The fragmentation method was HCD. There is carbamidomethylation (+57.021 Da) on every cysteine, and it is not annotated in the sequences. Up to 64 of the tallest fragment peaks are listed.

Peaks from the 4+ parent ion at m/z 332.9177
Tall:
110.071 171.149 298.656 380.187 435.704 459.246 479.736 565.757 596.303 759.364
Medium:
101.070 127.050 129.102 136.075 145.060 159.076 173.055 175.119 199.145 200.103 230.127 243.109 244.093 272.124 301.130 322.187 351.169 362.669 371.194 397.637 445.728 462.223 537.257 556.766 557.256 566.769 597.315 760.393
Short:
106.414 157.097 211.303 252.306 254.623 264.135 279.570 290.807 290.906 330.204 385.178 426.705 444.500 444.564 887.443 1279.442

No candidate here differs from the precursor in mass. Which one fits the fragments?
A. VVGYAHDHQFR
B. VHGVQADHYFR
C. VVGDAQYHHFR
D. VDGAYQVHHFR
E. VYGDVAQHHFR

C, which is VVGDAQYHHFR.

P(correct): 99%
Explained peaks: 459.25 = y3 | 565.76 = y9++ | 435.70 = b8++ | 171.15 = a2 | 596.30 = y4 | 110.07 = imm. H | 479.74 = y7++ | 298.66 = y4++ | 380.19 = y5++ | 759.36 = y5 | 322.19 = y2 | 175.12 = y1 | 199.15 = b2 | 173.06 = internal-GD | 136.08 = imm. Y | 101.07 = imm. Q | 537.26 = y8++ | 129.10 = internal-VG-CO | 301.13 = internal-YH | 145.06 = internal-GD-CO | 200.10 = internal-AQ | 371.19 = b4 | 272.12 = internal-VGD | 244.09 = internal-GDA | 230.13 = y3++ | 426.71 = b8-H2O++ | 157.10 = internal-VG